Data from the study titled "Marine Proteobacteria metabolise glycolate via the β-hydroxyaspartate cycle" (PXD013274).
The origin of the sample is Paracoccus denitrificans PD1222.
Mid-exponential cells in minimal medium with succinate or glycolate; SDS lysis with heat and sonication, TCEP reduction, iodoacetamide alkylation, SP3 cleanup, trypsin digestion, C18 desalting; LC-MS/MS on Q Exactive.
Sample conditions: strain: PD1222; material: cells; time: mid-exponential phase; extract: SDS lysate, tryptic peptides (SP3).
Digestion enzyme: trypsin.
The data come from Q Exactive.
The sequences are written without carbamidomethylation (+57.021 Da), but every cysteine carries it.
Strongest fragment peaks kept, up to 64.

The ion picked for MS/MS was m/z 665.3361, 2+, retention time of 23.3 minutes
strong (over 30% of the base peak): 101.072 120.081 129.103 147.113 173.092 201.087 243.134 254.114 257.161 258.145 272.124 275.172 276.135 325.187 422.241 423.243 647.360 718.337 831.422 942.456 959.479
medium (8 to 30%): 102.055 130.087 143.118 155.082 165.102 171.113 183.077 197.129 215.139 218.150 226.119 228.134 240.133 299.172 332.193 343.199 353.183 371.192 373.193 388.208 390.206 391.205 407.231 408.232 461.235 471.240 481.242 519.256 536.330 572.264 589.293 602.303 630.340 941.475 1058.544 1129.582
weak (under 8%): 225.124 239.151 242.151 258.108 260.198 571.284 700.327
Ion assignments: y1 +K at 147.113; y2 +A at 218.150; y3 +N at 332.193; y4 +E at 461.235; y5 +Q at 589.293; y6 +E at 718.337; y7 +L at 831.422; y8 +Q at 959.479; y9 +V at 1058.544; y10 +A at 1129.582; b2 +EA at 201.087; b3 +A at 272.124; b4 +V at 371.192; y1-H2O at 129.103; y1-NH3 at 130.087; y5-H2O at 571.284; y5-NH3 at 572.264; y6-H2O at 700.327; y8-H2O at 941.475; y8-NH3 at 942.456; y8-H2O^2 at 471.240; b2-H2O at 183.077; b3-H2O at 254.114; b4-H2O at 353.183; b5-H2O at 481.242; a1 at 102.055; a2 at 173.092; a4 at 343.199; internal AV-CO at 143.118; internal AV at 171.113; internal LE-CO at 215.139; internal LE-H2O at 225.124; internal VQ at 228.134; internal QL at 242.151; internal LE at 243.134; internal EQ at 258.108; internal AVQ at 299.172; imm Q at 101.072
Leading candidate: EAAVQLEQENAK (99%)
Elemental formula: C55H92N16O22; Calculated monoisotopic mass: 1328.6572 Da; Share of listed intensity explained: 57%; Cleavages seen: 10 of 11; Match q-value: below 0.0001; Protein match: Cell shape-determining protein MreC (Pden_4033, A1B9A5); Measured neutral mass: 1328.658 Da